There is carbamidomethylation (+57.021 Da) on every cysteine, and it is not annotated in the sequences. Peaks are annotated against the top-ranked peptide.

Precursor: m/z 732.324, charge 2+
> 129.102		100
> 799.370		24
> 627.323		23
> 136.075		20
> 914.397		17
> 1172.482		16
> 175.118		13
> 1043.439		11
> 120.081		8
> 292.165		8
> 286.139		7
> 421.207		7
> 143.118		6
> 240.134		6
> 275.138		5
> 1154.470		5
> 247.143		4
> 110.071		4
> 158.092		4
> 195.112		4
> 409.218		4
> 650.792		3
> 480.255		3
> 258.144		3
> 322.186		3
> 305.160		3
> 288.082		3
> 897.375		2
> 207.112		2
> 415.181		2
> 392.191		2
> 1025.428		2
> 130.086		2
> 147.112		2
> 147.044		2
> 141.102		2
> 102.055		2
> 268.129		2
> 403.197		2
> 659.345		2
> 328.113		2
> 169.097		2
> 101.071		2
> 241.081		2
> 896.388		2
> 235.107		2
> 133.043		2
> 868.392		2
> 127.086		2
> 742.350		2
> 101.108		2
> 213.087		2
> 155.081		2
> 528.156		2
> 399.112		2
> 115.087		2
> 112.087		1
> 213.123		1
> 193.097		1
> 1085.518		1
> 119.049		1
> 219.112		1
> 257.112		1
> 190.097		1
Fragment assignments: y1 +R at 175.118, y2 +F at 322.186, y3 +S at 409.218, y4 +A at 480.255, y5 +F at 627.323, y6 +D at 742.350, y7 +G at 799.370, y8 +N(+0.98) at 914.397, y9 +E at 1043.439, y10 +E at 1172.482, y11 2+ +K at 650.792, b2 +YK at 292.165, b3 +E at 421.207, y1-NH3 at 158.092, y2-NH3 at 305.160, y3-NH3 at 392.191, y8-H2O at 896.388, y8-NH3 at 897.375, y9-H2O at 1025.428, y10-H2O at 1154.470, b2-NH3 at 275.138, b3-H2O at 403.197, int. SF-CO at 207.112, int. FA at 219.112, int. SF at 235.107, int. KE-H2O at 240.134, int. KE at 258.144, int. N(+0.98)GD at 288.082, imm K at 101.108, imm E at 102.055, imm R-NH3 at 112.087, imm F at 120.081, imm Y at 136.075
Plausible peptides:
1. YKEEN(+0.98)GDFASFR (0.99)
Matched intensity: 56%
Order taken from the database: none

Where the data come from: Sample origin: Rattus norvegicus. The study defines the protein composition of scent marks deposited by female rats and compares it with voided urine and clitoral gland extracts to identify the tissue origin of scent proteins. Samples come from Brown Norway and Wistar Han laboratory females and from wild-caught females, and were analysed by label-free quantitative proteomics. Experimental condition: method: nanoLC-MS/MS, data-dependent acquisition, label-free. The protease here was trypsin.